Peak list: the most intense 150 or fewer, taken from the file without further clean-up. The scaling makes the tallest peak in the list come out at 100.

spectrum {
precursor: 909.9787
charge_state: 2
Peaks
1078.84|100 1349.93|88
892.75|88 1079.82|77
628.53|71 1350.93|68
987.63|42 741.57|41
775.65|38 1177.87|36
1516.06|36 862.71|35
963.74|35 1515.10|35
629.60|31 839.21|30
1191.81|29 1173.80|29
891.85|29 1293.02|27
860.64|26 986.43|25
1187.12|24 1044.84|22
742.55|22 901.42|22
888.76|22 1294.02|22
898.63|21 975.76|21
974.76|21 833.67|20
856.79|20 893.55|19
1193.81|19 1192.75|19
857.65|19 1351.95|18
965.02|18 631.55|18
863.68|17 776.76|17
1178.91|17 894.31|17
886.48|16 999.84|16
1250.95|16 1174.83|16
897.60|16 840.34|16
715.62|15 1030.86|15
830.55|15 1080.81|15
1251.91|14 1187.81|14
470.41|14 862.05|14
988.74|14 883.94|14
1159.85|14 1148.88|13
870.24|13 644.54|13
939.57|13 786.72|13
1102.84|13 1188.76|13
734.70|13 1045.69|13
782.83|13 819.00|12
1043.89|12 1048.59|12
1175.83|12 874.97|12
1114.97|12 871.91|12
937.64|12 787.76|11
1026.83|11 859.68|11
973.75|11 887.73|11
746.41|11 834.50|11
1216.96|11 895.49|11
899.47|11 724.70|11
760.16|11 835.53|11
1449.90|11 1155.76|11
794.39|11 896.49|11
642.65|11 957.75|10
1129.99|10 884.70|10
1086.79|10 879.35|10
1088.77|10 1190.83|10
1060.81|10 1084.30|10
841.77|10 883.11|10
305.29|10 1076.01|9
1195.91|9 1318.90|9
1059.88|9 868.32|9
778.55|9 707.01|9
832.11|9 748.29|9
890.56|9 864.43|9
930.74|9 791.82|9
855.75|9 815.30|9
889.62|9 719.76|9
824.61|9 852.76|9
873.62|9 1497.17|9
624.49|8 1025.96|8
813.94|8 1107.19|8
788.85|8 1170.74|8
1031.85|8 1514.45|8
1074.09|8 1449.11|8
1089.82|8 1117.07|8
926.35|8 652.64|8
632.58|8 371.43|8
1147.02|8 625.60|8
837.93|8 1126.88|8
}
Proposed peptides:
  AAIDVGDVDTSFPLISAK	confident, 99%
Modified residues: none
Formula: C81H131N19O28
Calculated mass: 1817.9411 Da
Error: +1.0 ppm
Bond coverage: 9 of 17
Measured neutral mass: 1817.943 Da
Peak identities: 371.43 (b4), 470.41 (b5), 624.49 (b7-H2O), 628.53 (y6), 629.60 (y6 13C), 642.65 (b7), 741.57 (b8), 742.55 (b8 13C), 775.65 (y7), 776.76 (y7 13C), 862.71 (y8), 863.68 (y8 13C), 901.42 (parent-H2O++), 957.75 (b10), 963.74 (y9), 1060.81 (y10-H2O), 1078.84 (y10), 1079.82 (y10 13C), 1159.85 (y11-H2O), 1173.80 (b12-H2O), 1174.83 (b12-H2O 13C), 1177.87 (y11), 1178.91 (y11 13C), 1191.81 (b12), 1192.75 (b12 13C), 1349.93 (y13), 1350.93 (y13 13C), 1515.10 (b15), 1516.06 (b15 13C)

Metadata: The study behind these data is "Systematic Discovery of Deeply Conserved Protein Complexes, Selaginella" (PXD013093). The sample was sourced from Selaginella moellendorffii. The sample: run type: fraction series; material: green tissue; extract: native protein extract, size exclusion chromatography; fraction: SEC fraction 06. Enzyme used for proteolysis: trypsin. Recorded on Orbitrap Fusion Lumos. Fragment tolerance: 0.5 m/z.